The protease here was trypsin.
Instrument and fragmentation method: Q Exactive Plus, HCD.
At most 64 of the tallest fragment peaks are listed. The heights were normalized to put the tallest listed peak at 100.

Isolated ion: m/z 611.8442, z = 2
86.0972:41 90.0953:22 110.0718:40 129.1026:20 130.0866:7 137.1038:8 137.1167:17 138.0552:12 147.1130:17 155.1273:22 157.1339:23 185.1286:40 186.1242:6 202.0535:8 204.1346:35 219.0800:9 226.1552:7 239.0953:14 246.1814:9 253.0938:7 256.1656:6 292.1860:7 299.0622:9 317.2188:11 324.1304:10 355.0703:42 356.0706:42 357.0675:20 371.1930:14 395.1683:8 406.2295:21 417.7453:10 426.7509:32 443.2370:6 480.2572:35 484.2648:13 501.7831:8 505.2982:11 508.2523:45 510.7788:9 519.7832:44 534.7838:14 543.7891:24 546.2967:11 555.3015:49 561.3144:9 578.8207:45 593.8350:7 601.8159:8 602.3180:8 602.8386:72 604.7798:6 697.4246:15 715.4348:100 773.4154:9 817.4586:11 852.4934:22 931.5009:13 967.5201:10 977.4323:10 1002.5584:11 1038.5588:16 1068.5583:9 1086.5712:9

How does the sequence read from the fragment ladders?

Neutral precursor mass: 1221.674 Da, from m/z 611.8442 at charge 2+.

y series, C-terminal residue first, counted from water plus a proton (19.018):
y1 155.1273: +136.1095 = K(+8.01)
y2 292.1860: +137.0587 = H
y 406.2295: +114.0435 = maybe N, or G + G
y 505.2982: +99.0687 = V
y 715.4348: +210.1366 = a gap that fits L/I + P (order open)
y 852.4934: +137.0586 = H
y 967.5201: +115.0267 = D
y 1038.5588: +71.0387 = A
Taking the last y ion from MH+ leaves 184.12 = a gap that fits A + L/I (order open)

b ions in order from the N-terminus, measured from a proton (1.007):
b2 185.1286: +184.1213 = a gap that fits A + L/I (order open)
b3 256.1656: +71.0370 = A
b4 371.1930: +115.0274 = D
b5 508.2523: +137.0593 = H
b 817.4586: +309.2063 = a stretch of undetermined residues
b 931.5009: +114.0423 = maybe N, or G + G
b 1068.5583: +137.0574 = H
Step from the last b ion to MH+ less water: 136.11 = K(+8.01)

Together the steps give [184.1213]ADH[210.1366]V[114.0423]HK[Label:13C(6)15N(2)], with each open stretch written as its mass.

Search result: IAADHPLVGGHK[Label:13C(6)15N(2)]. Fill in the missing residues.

184.1213: IA, 184.121 by calculation
210.1366: PL, 210.137 by calculation
114.0423: GG, 114.043 by calculation
Whole peptide: calculated 1221.671 Da, measured 1221.674.

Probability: 99%
Annotated peaks:
86.0972 → L/I immonium
110.0718 → H immonium
137.1167 → y1-18
155.1273 → y1
157.1339 → a2
185.1286 → b2
253.0938 → int(DH)
256.1656 → b3
292.1860 → y2
324.1304 → int(ADH)
371.1930 → b4
395.1683 → int(AADH)
406.2295 → y4
426.7509 → y8^2+
480.2572 → a5
484.2648 → y9^2+
505.2982 → y5
508.2523 → b5
510.7788 → y10-18^2+
519.7832 → y10^2+
534.7838 → b11^2+
546.2967 → y11-18^2+
555.3015 → y11^2+
561.3144 → int(PLVGGH)
602.8386 → parent-18^2+
715.4348 → y7
817.4586 → b8
852.4934 → y8
931.5009 → b10
967.5201 → y9
1038.5588 → y10
1068.5583 → b11